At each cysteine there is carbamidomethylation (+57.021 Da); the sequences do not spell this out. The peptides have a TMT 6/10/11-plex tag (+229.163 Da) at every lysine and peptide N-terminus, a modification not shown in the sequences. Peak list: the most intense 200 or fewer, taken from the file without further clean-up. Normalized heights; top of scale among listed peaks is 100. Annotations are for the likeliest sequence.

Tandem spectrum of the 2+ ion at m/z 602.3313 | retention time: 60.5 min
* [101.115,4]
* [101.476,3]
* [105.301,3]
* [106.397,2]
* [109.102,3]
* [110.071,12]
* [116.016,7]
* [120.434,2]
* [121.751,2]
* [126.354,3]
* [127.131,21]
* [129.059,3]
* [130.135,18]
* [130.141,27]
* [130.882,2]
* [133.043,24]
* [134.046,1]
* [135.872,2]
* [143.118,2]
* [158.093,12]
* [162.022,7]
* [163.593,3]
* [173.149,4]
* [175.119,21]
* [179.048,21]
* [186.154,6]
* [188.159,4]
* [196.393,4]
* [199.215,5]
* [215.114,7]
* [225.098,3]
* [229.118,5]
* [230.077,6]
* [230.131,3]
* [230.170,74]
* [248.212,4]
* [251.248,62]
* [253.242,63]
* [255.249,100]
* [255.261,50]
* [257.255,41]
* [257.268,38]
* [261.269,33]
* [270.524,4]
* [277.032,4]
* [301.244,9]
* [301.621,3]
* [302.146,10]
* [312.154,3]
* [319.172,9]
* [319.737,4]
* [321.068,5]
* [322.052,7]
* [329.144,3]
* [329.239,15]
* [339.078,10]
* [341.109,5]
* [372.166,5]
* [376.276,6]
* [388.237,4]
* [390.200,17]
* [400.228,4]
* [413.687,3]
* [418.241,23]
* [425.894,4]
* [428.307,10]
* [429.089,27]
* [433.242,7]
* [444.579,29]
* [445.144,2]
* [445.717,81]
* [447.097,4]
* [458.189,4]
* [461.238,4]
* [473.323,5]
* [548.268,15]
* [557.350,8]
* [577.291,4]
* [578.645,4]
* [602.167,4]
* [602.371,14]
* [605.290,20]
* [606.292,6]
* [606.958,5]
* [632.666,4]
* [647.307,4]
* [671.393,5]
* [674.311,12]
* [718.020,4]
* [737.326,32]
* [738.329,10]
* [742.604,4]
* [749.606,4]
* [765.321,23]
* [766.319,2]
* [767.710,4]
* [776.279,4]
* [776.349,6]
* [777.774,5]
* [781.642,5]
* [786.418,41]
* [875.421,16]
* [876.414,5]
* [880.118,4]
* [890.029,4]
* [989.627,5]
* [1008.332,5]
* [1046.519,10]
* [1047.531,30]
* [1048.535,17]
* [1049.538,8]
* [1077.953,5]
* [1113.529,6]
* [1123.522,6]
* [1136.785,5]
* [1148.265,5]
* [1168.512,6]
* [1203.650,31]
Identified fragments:
- y1 +R, 175.119
- y3 +SG, 319.172
- y4 +V, 418.241
- y6 +ND, 647.307
- y7 +E, 776.349
- y8 +V, 875.421
- b1 +V, 329.239
- b2 +V, 428.307
- b3 +E, 557.350
- b4 +N, 671.393
- b5 +D, 786.418
- y1-NH3, 158.093
- y2-NH3, 215.114
- y3-NH3, 302.146
- y4-H2O, 400.228
- a1, 301.244
- p, 1203.650
- whole tag, 230.170
- reporter ion, 127.131
- reporter ion, 130.135
- reporter ion, 130.141
Best hit: VVENDVSGR
Reliability: very strong
Other contenders: none close
Chemical formula: C47[13C]4H87N14[15N]O18 | Theoretical neutral mass: 1202.6458 Da | Precursor mass error: +1.9 ppm | Observed mass: 1202.648 Da | Stretches of unproven order: S7-G8

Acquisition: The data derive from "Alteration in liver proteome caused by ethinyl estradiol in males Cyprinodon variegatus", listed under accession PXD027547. The sample originates from Cyprinodon variegatus. Proteins were digested with trypsin. The data come from LTQ Orbitrap Elite.